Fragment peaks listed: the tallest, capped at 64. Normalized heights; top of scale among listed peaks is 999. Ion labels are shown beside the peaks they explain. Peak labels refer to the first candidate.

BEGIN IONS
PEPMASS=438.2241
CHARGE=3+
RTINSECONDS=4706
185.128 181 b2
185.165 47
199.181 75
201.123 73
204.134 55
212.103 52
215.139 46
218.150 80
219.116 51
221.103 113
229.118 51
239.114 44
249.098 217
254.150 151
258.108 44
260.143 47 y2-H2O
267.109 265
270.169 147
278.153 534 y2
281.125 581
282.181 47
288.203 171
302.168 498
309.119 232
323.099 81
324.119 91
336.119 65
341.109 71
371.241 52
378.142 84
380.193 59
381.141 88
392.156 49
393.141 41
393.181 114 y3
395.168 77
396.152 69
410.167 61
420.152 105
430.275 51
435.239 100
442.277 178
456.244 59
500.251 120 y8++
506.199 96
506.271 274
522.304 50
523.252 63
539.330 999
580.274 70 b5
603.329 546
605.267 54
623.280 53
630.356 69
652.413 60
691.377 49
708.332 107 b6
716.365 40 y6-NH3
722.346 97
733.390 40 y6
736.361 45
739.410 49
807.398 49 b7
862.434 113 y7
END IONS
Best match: ALEHEQVLDMK
Confidence: 99%
Could also be: none found
Formula: C56H93N15O19S | Monoisotopic mass: 1311.6493 Da | Matched intensity: 17% | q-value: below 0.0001 | Species: Chlorobaculum tepidum | Precursor neutral mass: 1311.650 Da | Stretches of unproven order: A1-L2, M10-K11

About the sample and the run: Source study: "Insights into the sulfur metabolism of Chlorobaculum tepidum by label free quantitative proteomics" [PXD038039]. In terms of species, the sample is from Chlorobaculum tepidum TLS. Recorded for this sample: material: whole cell lysate; time: 40 hours post incubation. The digest was prepared with trypsin. Fragment ions were generated by HCD.